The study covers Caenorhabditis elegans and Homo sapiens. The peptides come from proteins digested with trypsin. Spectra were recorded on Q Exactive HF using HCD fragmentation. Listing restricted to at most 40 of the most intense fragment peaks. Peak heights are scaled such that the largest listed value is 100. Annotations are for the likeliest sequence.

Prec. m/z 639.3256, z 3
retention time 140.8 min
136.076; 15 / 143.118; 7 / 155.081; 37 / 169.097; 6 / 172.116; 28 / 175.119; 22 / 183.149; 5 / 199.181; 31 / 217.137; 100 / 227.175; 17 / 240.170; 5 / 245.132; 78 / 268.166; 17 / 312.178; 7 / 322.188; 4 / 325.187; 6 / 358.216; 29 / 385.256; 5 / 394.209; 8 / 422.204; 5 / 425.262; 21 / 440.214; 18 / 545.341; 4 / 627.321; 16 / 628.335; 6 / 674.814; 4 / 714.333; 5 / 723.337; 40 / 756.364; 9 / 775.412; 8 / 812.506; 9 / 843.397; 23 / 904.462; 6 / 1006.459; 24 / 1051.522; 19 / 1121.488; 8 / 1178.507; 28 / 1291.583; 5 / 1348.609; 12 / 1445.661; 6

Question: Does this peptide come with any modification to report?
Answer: No, none to report.

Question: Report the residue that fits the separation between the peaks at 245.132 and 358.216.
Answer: Subtraction gives 113.084, which matches the residue mass of leucine or isoleucine (L/I) (113.084).

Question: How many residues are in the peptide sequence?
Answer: The peptide is 17 residues long.

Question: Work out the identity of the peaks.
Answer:
  175.119 y1+ +R
  312.178 y2+ +H
  425.262 y3+ +L
  627.321 y5+ +SD
  756.364 y6+ +E
  843.397 y7+ +S
  422.204 y7++
  1006.459 y8+ +Y
  1121.488 y9+ +D
  1178.507 y10+ +G
  1291.583 y11+ +L
  1348.609 y12+ +G
  674.814 y12++
  1445.661 y13+ +P
  723.337 y13++
  245.132 b2+ +MI
  358.216 b3+ +L
  714.333 y13-H2O++
  217.137 a2+
  155.081 PG internal
  199.181 IL-CO internal
  227.175 IL internal
  268.166 LPG internal
  325.187 PGLG internal
  440.214 PGLGD internal
  136.076 Imm-Y

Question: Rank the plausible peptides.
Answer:
* MILLPGLGDYSESDLHR	0.99